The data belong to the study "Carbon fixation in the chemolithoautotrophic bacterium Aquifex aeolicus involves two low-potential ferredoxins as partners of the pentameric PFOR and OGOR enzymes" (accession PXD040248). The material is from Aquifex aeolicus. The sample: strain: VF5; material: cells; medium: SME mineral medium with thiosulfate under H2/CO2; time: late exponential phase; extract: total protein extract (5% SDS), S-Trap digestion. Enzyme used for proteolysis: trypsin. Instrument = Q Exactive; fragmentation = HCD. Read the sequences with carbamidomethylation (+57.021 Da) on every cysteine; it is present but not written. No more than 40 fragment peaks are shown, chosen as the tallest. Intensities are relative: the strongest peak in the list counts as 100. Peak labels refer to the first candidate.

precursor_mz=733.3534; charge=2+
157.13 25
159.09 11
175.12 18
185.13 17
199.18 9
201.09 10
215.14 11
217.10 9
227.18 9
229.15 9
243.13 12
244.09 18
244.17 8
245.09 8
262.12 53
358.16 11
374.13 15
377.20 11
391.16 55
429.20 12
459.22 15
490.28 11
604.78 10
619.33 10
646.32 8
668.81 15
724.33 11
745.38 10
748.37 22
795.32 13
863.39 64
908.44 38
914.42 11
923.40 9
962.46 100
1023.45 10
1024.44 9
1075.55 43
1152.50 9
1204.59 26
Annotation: 157.13 -> internal IA-CO, 175.12 -> y1, 185.13 -> internal IA, 215.14 -> internal EI-CO, 243.13 -> internal EI, 244.09 -> internal NE, 245.09 -> b2-NH3, 262.12 -> b2, 374.13 -> b3-NH3, 377.20 -> y3, 391.16 -> b3, 490.28 -> y4, 619.33 -> y5, 748.37 -> y6, 863.39 -> y7, 962.46 -> y8, 1075.55 -> y9, 1204.59 -> y10
Possible sequences: {"FNEIVDEEIAMR": "secure, 99%"}
Modified residues: none
Precursor mass error: +0.3 ppm
Bond coverage: 9 of 11
Source protein: Carbon monoxide dehydrogenase (aq_1192, O67252)
Position in protein: 31-42
Peptide ends: one end was not made by the enzyme